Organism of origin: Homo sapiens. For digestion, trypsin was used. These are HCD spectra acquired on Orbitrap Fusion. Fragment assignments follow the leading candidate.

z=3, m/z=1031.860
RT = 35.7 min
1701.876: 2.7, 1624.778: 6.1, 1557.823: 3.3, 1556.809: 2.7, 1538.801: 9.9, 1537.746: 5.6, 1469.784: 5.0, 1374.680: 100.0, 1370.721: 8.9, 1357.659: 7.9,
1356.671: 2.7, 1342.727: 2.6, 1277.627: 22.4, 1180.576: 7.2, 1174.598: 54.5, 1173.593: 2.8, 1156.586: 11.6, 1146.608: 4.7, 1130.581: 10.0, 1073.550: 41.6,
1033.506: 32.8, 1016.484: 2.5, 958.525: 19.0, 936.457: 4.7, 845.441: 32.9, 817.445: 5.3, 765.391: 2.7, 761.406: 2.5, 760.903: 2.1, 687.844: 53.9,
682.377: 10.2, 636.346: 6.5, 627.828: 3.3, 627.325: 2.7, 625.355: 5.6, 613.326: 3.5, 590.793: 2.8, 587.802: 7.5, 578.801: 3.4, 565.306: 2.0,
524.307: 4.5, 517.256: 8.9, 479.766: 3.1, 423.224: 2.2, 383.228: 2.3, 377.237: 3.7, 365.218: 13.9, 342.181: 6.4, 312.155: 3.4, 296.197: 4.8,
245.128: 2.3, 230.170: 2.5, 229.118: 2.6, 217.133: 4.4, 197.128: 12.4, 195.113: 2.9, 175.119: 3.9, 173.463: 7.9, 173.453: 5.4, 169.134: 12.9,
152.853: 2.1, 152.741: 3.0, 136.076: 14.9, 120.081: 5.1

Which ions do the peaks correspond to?
175.12  y_1
565.31  y_4
636.35  y_5
765.39  y_6
936.46  y_8
1033.51  y_9
517.26  y_9(2+)
1180.58  y_10
590.79  y_10(2+)
1277.63  y_11
1374.68  y_12
687.84  y_12(2+)
1537.75  y_13
1624.78  y_14
377.24  b_1
524.31  b_2
625.36  b_3
682.38  b_4
845.44  b_5
958.53  b_6
1073.55  b_7
1174.60  b_8
1370.72  b_10
1469.78  b_11
1556.81  b_12
1016.48  y_9-NH3
1356.67  y_12-H2O
1357.66  y_12-NH3
1156.59  b_8-H2O
1538.80  b_12-H2O
1701.88  b_13-H2O
817.45  a_5
1146.61  a_8
1342.73  a_10
169.13  internal-PV-CO
195.11  internal-PP
197.13  internal-PV
217.13  internal-PF-CO
229.12  internal-LD
245.13  internal-PF
296.20  internal-PVV
342.18  internal-PPF
383.23  internal-PVVS
120.08  Imm-F
136.08  Imm-Y
230.17  tag ion
1557.82  b_12+i

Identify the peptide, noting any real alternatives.
1. [+229.1629]-FFTGYLDTPVVSYPPFPGNEANYLR: high, 99%

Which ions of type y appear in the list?
y1, y4, y5, y6, y8, y9, y10, y11, y12, y13 and y14.

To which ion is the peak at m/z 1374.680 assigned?
What appears at m/z 1374.680 is y_12, namely the last 12 residues (PPFPGNEANYLR), charge 1+.